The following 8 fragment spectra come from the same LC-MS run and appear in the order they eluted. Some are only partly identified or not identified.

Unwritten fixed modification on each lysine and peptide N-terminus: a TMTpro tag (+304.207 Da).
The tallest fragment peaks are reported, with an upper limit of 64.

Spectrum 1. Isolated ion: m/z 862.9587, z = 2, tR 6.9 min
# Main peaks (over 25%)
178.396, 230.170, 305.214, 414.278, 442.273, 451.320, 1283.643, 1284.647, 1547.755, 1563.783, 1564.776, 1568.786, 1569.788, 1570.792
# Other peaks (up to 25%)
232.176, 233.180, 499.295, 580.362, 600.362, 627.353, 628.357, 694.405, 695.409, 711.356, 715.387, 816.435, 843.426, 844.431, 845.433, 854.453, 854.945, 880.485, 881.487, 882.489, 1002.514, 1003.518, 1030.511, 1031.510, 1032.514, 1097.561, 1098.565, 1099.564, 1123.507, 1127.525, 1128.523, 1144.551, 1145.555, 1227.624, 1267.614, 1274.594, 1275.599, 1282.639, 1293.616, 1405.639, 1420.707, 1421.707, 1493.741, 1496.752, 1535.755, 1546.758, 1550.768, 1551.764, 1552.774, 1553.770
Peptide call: HGQSEWNEK at M+2
Probability correct: 90%
Calculated monoisotopic mass: 1721.8982 Da; Source protein: Phosphoglycerate mutase 1 (GPM1, P00950); Precursor neutral mass: 1723.903 Da (M+2 peak)
Peak identities: 451.320 y_1 | 580.362 y_2 | 694.405 y_3 | 880.485 y_4 | 442.273 b_1 | 499.295 b_2 | 627.353 b_3 | 843.426 b_5 | 414.278 a_1 | 305.214 tag ion | 628.357 b_3 isotope | 695.409 y_3 isotope | 844.431 b_5 isotope | 845.433 b_5 2nd isotope | 881.487 y_4 isotope | 882.489 y_4 2nd isotope

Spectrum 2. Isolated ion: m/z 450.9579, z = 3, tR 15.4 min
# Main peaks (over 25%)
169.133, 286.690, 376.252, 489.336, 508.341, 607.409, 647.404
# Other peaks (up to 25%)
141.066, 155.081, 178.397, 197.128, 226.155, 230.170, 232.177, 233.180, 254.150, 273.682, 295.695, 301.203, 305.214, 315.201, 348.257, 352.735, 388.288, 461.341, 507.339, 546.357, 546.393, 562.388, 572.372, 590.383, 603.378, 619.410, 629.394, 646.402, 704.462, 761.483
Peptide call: AITGPVGK
Probability correct: 99%
Calculated monoisotopic mass: 1349.8528 Da; Source protein: Large ribosomal subunit protein uL14A (RPL23A, P0CX41); Precursor neutral mass: 1349.852 Da
Peak identities: 508.341 y_2 | 607.409 y_3 | 704.462 y_4 | 352.735 y_4++ | 761.483 y_5 | 376.252 b_1 | 489.336 b_2 | 590.383 b_3 | 647.404 b_4 | 295.695 y_3-NH3++ | 572.372 b_3-H2O | 629.394 b_4-H2O | 348.257 a_1 | 461.341 a_2 | 562.388 a_3 | 619.410 a_4 | 155.081 int. GP | 169.133 int. PV-CO | 197.128 int. PV | 254.150 int. GPV | 305.214 tag ion

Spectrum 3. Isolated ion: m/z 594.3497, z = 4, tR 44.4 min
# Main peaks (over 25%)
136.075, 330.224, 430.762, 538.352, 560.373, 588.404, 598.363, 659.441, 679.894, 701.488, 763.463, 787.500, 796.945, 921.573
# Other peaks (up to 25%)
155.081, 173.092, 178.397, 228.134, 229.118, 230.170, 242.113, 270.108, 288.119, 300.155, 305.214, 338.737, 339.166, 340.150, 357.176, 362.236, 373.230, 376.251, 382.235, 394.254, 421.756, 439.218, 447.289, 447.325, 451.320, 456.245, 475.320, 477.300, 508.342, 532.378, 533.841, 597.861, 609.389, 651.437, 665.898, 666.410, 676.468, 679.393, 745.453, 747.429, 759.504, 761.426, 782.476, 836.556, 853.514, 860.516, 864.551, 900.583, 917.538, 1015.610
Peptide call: APKGALM[+15.9949]YGPPGTGK at M+1
Probability correct: 99%
Calculated monoisotopic mass: 2372.3708 Da; Source protein: 26S proteasome regulatory subunit 6A (RPT5, P33297); Precursor neutral mass: 2373.370 Da (M+1 peak)
Peak identities: 451.320 y_1 | 508.342 y_2 | 609.389 y_3 | 666.410 y_4 | 763.463 y_5 | 382.235 y_5++ | 860.516 y_6 | 430.762 y_6++ | 917.538 y_7 | 376.251 b_1 | 745.453 y_5-H2O | 373.230 y_5-H2O++ | 421.756 y_6-H2O++ | 136.075 imm. Y | 305.214 tag ion

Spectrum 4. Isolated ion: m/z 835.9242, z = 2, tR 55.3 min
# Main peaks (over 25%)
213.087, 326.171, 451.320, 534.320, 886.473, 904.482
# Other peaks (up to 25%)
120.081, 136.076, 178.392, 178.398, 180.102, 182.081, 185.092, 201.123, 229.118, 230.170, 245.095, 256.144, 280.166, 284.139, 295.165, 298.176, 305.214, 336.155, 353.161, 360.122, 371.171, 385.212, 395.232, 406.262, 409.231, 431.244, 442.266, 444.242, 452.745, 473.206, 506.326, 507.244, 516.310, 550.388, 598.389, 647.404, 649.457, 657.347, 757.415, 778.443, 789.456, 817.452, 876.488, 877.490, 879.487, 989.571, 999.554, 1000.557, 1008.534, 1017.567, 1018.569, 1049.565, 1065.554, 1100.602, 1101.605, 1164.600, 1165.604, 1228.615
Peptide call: TQPWSIM[+15.9949]PDLY
Probability correct: 99%
Calculated monoisotopic mass: 1669.8346 Da; Precursor neutral mass: 1669.834 Da
Peak identities: 182.081 y_1 | 295.165 y_2 | 507.244 y_4 | 406.262 b_1 | 534.320 b_2 | 817.452 b_4 | 904.482 b_5 | 1017.567 b_6 | 1164.600 b_7 | 516.310 b_2-H2O | 886.473 b_5-H2O | 999.554 b_6-H2O | 1100.602 b_7-CH4SO | 506.326 a_2 | 789.456 a_4 | 876.488 a_5 | 989.571 a_6 | 326.171 int. PDL | 353.161 int. PWS-H2O | 360.122 int. M[+15.9949]PD | 371.171 int. PWS | 473.206 int. IM[+15.9949]PD | 136.076 imm. Y | 305.214 tag ion

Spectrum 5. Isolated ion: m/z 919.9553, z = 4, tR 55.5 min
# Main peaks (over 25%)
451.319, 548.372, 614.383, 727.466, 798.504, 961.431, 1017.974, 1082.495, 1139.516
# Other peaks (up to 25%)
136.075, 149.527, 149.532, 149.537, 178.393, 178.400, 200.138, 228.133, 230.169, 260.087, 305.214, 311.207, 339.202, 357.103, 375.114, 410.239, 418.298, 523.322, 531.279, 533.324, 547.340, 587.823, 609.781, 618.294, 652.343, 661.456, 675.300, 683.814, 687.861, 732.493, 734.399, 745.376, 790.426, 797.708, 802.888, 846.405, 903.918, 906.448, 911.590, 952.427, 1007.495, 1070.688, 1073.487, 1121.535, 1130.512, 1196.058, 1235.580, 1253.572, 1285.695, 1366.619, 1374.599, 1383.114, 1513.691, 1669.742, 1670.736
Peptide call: LEGADDRLEADDSDDLENIDSGDLALYK at M+1
Probability correct: 99%
Calculated monoisotopic mass: 3674.7932 Da; Source protein: Translation machinery-associated protein 17 (TMA17, Q12513); Precursor neutral mass: 3675.792 Da (M+1 peak)
Peak identities: 451.319 y_1 | 614.383 y_2 | 727.466 y_3 | 798.504 y_4 | 911.590 y_5 | 1285.695 y_9 | 418.298 b_1 | 547.340 b_2 | 790.426 b_5 | 531.279 b_7++ | 587.823 b_8++ | 652.343 b_9++ | 687.861 b_10++ | 745.376 b_11++ | 802.888 b_12++ | 846.405 b_13++ | 903.918 b_14++ | 961.431 b_15++ | 1017.974 b_16++ | 1082.495 b_17++ | 1139.516 b_18++ | 1196.058 b_19++ | 1253.572 b_20++ | 1383.114 b_23++ | 952.427 b_15-H2O++ | 1073.487 b_17-H2O++ | 1130.512 b_18-H2O++ | 1374.599 b_23-NH3++ | 200.138 int. NI-CO | 228.133 int. NI | 260.087 int. DSG | 375.114 int. DSGD | 136.075 imm. Y | 305.214 tag ion

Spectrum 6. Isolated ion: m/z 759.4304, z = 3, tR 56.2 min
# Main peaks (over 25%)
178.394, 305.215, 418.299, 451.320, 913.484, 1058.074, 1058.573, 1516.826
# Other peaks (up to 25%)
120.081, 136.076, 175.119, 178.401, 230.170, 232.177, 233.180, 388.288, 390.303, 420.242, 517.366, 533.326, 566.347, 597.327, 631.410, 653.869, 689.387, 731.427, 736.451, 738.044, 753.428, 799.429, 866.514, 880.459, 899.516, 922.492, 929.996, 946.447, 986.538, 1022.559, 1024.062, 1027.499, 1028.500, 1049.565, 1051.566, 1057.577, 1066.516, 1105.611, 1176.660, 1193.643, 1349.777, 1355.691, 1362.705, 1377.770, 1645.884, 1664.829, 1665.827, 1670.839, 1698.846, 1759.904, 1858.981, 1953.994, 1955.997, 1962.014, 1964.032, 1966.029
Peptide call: IVNEPTAAAIAYGLDK + a sodium ion in place of a proton (+21.982 Da) (site open)
Probability correct: 90%
Source protein: Endoplasmic reticulum chaperone BiP (KAR2, P16474); Precursor neutral mass: 2275.269 Da
Peak identities: 451.320 y_1 | 566.347 y_2 | 736.451 y_4 | 899.516 y_5 | 1645.884 y_13 | 1759.904 y_14 | 880.459 y_14++ | 1858.981 y_15 | 929.996 y_15++ | 418.299 b_1 | 517.366 b_2 | 631.410 b_3 | 1051.566 b_7 | 1193.643 b_9 | 1377.770 b_11 | 390.303 a_1 | 1349.777 a_11 | 753.428 p-H2O+++ | 136.076 imm. Y | 305.215 tag ion

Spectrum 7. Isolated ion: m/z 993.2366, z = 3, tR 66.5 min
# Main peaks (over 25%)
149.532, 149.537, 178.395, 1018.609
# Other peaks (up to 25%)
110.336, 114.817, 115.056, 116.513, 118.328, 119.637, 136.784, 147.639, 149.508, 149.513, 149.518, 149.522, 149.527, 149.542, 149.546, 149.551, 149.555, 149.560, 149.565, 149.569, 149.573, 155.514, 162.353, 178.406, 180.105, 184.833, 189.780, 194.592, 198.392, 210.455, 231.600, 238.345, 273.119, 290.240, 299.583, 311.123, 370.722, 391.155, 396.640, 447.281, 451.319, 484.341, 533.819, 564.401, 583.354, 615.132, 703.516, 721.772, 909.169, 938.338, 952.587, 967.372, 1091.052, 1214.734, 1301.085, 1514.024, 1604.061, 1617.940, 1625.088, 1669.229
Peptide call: HLAGGLVNVLN[+0.9840]GANQPVPEDLIK
Probability correct: 70%
Also possible: HLAGGLVNVLNGAN[+0.9840]QPVPEDLIK (prob. 10%)
Precursor neutral mass: 2976.688 Da
Peak identities for the first candidate: 451.319 y_1 | 564.401 y_2 | 1018.609 y_6 | 1214.734 y_8 | 370.722 b_5++ | 952.587 b_7 | 533.819 b_8++ | 583.354 b_9++

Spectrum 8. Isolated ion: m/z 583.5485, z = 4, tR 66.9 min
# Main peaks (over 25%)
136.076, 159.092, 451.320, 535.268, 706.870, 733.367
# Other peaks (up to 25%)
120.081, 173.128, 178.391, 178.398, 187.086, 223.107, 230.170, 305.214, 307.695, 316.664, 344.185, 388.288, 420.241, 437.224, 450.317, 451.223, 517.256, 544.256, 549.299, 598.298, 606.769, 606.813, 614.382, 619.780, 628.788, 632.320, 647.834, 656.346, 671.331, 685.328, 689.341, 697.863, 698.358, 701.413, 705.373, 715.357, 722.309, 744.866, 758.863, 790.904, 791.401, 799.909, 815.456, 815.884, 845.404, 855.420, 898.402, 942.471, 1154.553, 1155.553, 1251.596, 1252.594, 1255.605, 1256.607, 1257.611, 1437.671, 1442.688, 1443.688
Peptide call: DDPTWTVDLFNSYK and a sodium ion in place of a proton (+21.982 Da), position not fixed by the fragments
Probability correct: 90%
Source protein: 1,3-beta-glucanosyltransferase GAS1 (GAS1, P22146); Precursor neutral mass: 2330.165 Da
Peak identities: 451.320 y_1 | 614.382 y_2 | 307.695 y_2++ | 701.413 y_3 | 815.456 y_4 | 606.813 y_7++ | 656.346 y_8++ | 706.870 y_9++ | 799.909 y_10++ | 420.241 b_1 | 535.268 b_2 | 632.320 b_3 | 733.367 b_4 | 598.298 y_7-NH3++ | 647.834 y_8-NH3++ | 697.863 y_9-H2O++ | 698.358 y_9-NH3++ | 790.904 y_10-H2O++ | 791.401 y_10-NH3++ | 517.256 b_2-H2O | 715.357 b_4-H2O | 705.373 a_4 | 722.309 int. PTWTVD[+21.9819] | 120.081 imm. F | 136.076 imm. Y | 159.092 imm. W | 305.214 tag ion

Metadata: The material is from Saccharomyces cerevisiae. The sample: strain: W303; material: cells; genotype: wild type; medium: YEPD (yeast extract, peptone, glucose); method: TMT isobaric labelling. Digestion: trypsin. Fragmentation mode: HCD.